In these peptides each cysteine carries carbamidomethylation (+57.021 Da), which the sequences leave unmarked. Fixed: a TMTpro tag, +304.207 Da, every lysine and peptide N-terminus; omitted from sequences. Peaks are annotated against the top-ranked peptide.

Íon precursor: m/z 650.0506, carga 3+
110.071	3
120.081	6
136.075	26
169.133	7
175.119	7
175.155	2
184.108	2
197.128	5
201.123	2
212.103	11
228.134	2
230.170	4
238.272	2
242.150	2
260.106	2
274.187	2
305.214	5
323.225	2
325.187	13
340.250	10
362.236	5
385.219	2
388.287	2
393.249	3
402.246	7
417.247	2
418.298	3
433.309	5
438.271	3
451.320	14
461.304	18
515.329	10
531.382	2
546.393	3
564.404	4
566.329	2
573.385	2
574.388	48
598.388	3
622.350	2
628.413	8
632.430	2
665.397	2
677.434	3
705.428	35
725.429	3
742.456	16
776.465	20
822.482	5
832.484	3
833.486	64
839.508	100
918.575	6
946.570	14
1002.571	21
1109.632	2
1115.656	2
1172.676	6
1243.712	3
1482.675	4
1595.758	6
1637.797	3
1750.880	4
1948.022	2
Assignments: y1 at 175.119; y2 at 274.187; y3 at 402.246; y4 at 515.329; y5 at 628.413; y6 at 742.456; y7 at 839.508; y8 at 1002.571; y9 at 1115.656; y10 at 1172.676; y11 at 1243.712; b1 at 362.236; b2 at 461.304; b3 at 574.388; b4 at 705.428; b5 at 776.465; b6 at 833.486; b7 at 946.570; b8 at 1109.632; y3-NH3 at 385.219; y6-NH3 at 725.429; y7-NH3 at 822.482; a2 at 433.309; a3 at 546.393; a4 at 677.434; a7 at 918.575; internal PN-CO at 184.108; internal PN at 212.103; internal NL at 228.134; internal IQ at 242.150; internal MAG at 260.106; internal PNL at 325.187; internal PNLI at 438.271; internal PNLIQ at 566.329; internal PNLIQV at 665.397; imm. Y at 136.075; whole tag at 305.214
Ranking: {"GVLMAGLYPNLIQVR": "near certain, 99%"}
Molecular formula: C83[13C]7H151N21[15N]2O22S; Precursor error: -0.0 ppm; Share of listed intensity explained: 82%; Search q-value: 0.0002; Order taken from the database: none

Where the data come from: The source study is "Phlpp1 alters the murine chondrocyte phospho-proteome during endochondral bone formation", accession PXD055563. The sample originates from Mus musculus. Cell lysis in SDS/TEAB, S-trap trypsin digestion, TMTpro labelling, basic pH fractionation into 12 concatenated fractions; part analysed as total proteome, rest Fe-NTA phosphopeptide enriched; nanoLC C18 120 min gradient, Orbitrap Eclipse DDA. Digestion enzyme: trypsin.